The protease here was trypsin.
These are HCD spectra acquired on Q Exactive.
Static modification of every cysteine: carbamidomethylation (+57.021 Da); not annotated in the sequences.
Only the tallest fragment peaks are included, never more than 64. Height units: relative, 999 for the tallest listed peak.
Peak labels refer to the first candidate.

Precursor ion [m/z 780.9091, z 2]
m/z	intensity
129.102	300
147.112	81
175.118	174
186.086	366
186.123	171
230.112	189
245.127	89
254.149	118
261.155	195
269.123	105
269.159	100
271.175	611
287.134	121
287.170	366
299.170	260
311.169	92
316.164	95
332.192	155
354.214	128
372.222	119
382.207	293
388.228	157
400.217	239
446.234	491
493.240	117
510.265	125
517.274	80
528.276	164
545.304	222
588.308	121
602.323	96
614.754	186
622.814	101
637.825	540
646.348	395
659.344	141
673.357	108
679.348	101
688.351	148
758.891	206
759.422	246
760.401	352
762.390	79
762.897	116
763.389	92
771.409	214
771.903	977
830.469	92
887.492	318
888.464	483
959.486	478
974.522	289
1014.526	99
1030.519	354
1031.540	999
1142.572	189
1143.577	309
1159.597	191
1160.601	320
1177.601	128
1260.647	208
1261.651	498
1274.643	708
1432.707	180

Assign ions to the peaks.
175.118 y1 | 388.228 y4 | 517.274 y5 | 588.308 y6 | 659.344 y7 | 959.486 y10 | 1030.519 y11 | 1177.601 y12 | 1274.643 y13 | 637.825 y13^2 | 688.351 y14^2 | 1432.707 y15 | 186.123 b2 | 287.170 b3 | 602.323 b6 | 622.814 b13^2 | 679.348 y14-H2O^2 | 269.159 b3-H2O | 771.903 parent-H2O^2 | 316.164 PFA internal

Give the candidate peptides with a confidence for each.
KGTPFAAQTAAEAAAR
Confidence in the match: 0.99

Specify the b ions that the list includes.
b2, b3, b6 and b13.

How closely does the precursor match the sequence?
The error is -1.3 ppm, given a calculated m/z of 780.9101.

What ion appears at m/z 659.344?
The ion y7 gives the peak at m/z 659.344; it corresponds to the last 7 residues (AAEAAAR), charge 1+.

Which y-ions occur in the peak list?
y1, y4, y5, y6, y7, y10, y11, y12, y13, y14 and y15.